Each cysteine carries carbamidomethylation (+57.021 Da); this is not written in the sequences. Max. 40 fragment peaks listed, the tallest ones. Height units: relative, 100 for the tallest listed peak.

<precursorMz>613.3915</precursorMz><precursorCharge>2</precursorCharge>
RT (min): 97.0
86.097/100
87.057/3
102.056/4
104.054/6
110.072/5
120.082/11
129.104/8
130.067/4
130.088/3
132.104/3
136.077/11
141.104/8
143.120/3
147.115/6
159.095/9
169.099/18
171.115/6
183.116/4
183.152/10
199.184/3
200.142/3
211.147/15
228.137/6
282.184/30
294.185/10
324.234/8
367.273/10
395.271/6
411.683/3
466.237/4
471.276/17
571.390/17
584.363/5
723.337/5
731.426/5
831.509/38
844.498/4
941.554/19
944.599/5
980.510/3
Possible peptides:
  APLIPYPLITK, 99%
Mass error: +16.5 ppm | Matched intensity: 67% | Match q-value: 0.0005 | Protein: RNA-binding protein 25 (RBM25, P49756) | Protein positions: 251-261 | Protein's organism: Homo sapiens | Observed mass: 1224.768 Da | Peptide ends: one end was not made by the enzyme
Explained peaks: 86.097 is imm(L/I), 129.104 is y1-H2O, 130.088 is y1-NH3, 136.077 is imm(Y), 141.104 is a2, 147.115 is y1, 169.099 is b2, 183.152 is int(PL-CO), 211.147 is int(PL), 282.184 is b3, 324.234 is int(PLI), 367.273 is a4, 395.271 is b4, 571.390 is y5, 831.509 is y7, 944.599 is y8

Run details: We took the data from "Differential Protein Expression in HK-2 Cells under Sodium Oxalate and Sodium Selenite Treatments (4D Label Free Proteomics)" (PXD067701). The sample was taken from Homo sapiens. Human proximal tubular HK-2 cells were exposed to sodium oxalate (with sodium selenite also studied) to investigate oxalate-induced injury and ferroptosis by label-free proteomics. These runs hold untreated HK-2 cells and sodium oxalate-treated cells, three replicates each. Experimental condition: strain: HK-2; material: cells. Proteins were cut into peptides with trypsin. Mass spectrometer: Q Exactive. Fragmentation method: HCD.